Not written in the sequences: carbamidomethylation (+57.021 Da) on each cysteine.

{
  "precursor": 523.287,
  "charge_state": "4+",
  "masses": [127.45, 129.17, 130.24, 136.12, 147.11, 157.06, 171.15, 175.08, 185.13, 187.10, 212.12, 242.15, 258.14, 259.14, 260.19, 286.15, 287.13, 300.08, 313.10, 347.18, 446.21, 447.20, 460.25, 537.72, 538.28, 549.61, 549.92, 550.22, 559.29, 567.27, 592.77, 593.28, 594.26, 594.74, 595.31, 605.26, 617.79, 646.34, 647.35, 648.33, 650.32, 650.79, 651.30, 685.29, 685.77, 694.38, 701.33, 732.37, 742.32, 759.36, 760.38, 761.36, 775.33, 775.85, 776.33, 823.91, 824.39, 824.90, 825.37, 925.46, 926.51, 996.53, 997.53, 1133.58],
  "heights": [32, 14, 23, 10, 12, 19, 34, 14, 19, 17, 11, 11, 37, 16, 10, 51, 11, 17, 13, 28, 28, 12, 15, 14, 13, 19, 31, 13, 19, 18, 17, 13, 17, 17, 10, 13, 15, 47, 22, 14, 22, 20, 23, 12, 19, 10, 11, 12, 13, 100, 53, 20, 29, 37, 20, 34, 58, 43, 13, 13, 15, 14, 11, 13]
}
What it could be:
1. LGATTPSDITHASHQLISLK: 99%
Modifications: none; Molecular formula: C91H152N26O30; Calculated mass: 2089.1168 Da; Matched intensity: 32%; Cleavages seen: 13 of 19; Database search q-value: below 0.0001; From protein: Glycine cleavage T protein (Aminomethyl transferase) (Tery_4696, Q10VR5); Observed mass: 2089.119 Da; Order taken from the database: L1-G2, D8-T10, S13-H14, S18-L19
Interpreted peaks:
b15^2+ 759.36
y15^2+ 824.39
y14^2+ 775.85
b2 171.15
y15^3+ 549.92
y3 347.18
y10^2+ 567.27
y11^2+ or b13-18^2+ 617.79
y4 460.25
y9 996.53
y1-18 129.17
y10 1133.58
y8 925.46
y13^2+ 732.37
y1 147.11
y6 701.33
b3 242.15
y9 isotope 997.53

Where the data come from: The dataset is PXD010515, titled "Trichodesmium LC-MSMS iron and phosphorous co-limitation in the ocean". The sample was sourced from Trichodesmium erythraeum IMS101. Digestion: trypsin. These spectra were measured on Orbitrap Fusion. MS2 resolution: low (0.5 m/z tolerance).